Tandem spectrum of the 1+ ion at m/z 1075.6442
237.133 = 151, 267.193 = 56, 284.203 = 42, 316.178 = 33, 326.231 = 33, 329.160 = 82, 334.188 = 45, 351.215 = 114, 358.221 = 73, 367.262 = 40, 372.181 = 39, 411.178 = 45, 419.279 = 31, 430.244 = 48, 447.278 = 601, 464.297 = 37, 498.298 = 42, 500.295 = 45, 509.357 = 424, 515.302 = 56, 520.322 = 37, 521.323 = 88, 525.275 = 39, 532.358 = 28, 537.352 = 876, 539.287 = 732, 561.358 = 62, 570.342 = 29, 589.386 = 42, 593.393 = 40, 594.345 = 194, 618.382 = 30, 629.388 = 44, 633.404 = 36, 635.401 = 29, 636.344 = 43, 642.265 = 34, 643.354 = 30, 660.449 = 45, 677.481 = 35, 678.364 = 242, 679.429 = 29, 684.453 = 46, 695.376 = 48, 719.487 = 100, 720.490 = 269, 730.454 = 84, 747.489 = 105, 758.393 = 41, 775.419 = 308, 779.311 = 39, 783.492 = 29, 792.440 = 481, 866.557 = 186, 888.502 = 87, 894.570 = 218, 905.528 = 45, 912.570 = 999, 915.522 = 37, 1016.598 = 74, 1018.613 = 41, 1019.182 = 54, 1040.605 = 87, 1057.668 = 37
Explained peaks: y4 (539.287), y6 (792.440), y7 (905.528), y8 (1018.613), b3 (284.203), b5 (537.352), b7 (747.489), b8 (894.570), y5-NH3 (678.364), y6-NH3 (775.419), y7-NH3 (888.502), b5-NH3 (520.322), b7-NH3 (730.454), a5 (509.357), a7 (719.487), a8 (866.557), int PRP (351.215), int LPRP (464.297)
Sequences that fit:
- GLLPRPIFY (0.99)
Modified residues: none; Monoisotopic mass: 1074.6226 Da; Mass error: +13.3 ppm; Bonds covered: 6 of 8; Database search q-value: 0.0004; Protein: E3 ubiquitin-protein ligase TRIM56 (TRIM56, Q9BRZ2); Taxon: Homo sapiens

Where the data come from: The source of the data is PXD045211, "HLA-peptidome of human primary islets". Sample: Homo sapiens. Sample details: material: pancreatic islets; clinical group: non-diabetic donor; treatment: none (untreated); extract: HLA class I-bound peptides (W6/32 immunoprecipitation). These peptides were analyzed without prior protease digestion. MS instrument: timsTOF SCP.